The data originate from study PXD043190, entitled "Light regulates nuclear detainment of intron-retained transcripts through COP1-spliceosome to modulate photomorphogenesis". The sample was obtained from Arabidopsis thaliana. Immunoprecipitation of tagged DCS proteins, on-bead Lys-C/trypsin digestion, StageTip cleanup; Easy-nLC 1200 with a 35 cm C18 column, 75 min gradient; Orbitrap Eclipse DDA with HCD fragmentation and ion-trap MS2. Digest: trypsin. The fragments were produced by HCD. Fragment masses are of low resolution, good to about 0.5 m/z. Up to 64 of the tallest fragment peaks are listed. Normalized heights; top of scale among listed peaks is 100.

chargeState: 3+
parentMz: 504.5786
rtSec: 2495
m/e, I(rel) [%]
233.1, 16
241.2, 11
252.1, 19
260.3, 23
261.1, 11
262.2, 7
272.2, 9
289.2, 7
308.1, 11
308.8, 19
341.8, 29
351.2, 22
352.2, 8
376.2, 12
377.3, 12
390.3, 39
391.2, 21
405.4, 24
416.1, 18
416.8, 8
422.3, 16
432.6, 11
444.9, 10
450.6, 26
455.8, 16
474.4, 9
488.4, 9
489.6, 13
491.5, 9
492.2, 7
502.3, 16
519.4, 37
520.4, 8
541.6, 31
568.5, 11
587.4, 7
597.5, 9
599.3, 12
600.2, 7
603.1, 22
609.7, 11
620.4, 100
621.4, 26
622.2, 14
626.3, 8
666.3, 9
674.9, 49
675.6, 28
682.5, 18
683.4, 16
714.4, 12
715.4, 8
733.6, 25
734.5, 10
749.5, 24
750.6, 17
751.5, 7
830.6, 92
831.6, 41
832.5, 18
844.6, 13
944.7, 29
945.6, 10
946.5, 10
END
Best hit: YPGIHNPLDDTNR
How sure: 99%
Formula: C65H98N20O22
Calculated monoisotopic mass: 1510.7165 Da
Backbone bonds with an ion: 8 of 12
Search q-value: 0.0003
Observed mass: 1510.714 Da
Fragment assignments: 289.2 y2+; 390.3 y3+; 620.4 y5+; 733.6 y6+; 830.6 y7+; 416.1 y7++; 944.7 y8+; 541.6 y9++; 674.9 y12++; 568.5 b5+; 682.5 b6+; 341.8 b6++; 488.4 y4-NH3+; 621.4 y5+ iso1; 734.5 y6+ iso1; 831.6 y7+ iso1; 945.6 y8+ iso1